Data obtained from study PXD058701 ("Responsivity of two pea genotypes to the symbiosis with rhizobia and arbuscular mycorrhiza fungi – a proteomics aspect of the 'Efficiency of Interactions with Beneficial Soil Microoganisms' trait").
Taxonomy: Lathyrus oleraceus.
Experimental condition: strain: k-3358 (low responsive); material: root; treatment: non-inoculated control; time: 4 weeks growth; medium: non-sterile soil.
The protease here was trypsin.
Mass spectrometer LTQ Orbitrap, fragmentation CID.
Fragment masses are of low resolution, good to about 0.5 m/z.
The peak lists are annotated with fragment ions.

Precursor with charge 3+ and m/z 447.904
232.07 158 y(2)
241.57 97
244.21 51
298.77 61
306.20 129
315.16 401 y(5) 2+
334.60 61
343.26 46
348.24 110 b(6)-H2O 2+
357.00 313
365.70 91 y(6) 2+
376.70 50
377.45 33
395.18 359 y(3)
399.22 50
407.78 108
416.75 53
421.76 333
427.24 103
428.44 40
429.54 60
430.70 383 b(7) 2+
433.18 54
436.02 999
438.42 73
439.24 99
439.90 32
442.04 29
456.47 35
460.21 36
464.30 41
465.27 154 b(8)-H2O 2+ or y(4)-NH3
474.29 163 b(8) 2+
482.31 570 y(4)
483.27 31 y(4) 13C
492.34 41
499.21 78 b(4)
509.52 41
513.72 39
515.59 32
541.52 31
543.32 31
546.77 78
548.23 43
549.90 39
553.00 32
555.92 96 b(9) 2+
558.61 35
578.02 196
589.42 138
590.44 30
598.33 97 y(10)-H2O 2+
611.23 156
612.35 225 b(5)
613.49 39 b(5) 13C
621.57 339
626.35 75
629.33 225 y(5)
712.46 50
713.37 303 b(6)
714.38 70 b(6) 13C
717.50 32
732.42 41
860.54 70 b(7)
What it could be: {"KPWSLTFSYGR": "99%"}
Mods: none
Formula: C64H92N16O16
Calculated mass: 1340.6877 Da
Protein: Fructose-bisphosphate aldolase (KIW84_062169, A0A9D4W6D8)
Protein positions: 324-334
Precursor neutral mass: 1340.690 Da
Stretches of unproven order: K1-S4, G10-R11